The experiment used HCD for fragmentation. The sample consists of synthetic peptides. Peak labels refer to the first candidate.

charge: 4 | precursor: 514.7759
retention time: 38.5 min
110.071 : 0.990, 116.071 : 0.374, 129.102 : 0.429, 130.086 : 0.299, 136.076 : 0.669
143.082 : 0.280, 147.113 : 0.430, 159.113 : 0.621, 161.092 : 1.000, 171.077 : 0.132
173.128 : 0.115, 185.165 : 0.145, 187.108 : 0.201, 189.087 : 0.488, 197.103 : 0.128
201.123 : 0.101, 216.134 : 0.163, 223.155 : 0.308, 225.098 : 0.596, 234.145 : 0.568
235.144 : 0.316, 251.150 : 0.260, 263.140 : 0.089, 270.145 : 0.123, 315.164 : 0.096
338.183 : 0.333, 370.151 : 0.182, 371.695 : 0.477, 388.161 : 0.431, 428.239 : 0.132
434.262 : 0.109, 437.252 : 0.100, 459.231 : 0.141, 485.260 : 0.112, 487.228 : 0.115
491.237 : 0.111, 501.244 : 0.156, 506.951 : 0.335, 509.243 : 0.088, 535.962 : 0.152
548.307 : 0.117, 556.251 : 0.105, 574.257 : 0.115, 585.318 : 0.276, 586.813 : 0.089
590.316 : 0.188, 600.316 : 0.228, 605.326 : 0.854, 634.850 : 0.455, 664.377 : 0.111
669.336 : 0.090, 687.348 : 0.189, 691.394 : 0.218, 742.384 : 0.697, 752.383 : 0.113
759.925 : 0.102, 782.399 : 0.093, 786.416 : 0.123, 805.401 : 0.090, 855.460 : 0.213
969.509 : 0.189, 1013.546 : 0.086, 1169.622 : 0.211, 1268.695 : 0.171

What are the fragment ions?
147.11: y1
234.15: y2
434.26: y4
548.31: y5
605.33: y6
742.38: y7
371.70: y7 2+
855.46: y8
428.24: y8 2+
969.51: y9
485.26: y9 2+
1169.62: y11
585.32: y11 2+
1268.70: y12
634.85: y12 2+
691.39: y13 2+
759.93: y14 2+
506.95: y14 3+
535.96: y15 3+
590.32: y16 3+
189.09: b2
129.10: y1-H2O
130.09: y1-NH3
216.13: y2-H2O
171.08: b2-H2O
270.15: b3-H2O
161.09: a2
159.11: internal SV-CO
173.13: internal SL-CO
187.11: internal SV
197.10: internal SH-CO
201.12: internal SL
223.16: internal HI-CO
225.10: internal SH
235.14: internal VY-CO
251.15: internal HI
263.14: internal VY
315.16: internal SLN
338.18: internal SHI
370.15: internal YSH-H2O
388.16: internal YSH
437.25: internal SHIV
487.23: internal VYSH
501.24: internal YSHI
110.07: imm H
136.08: imm Y

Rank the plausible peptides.
- TSVYSHIVSLNLHGNSLSK: 0.99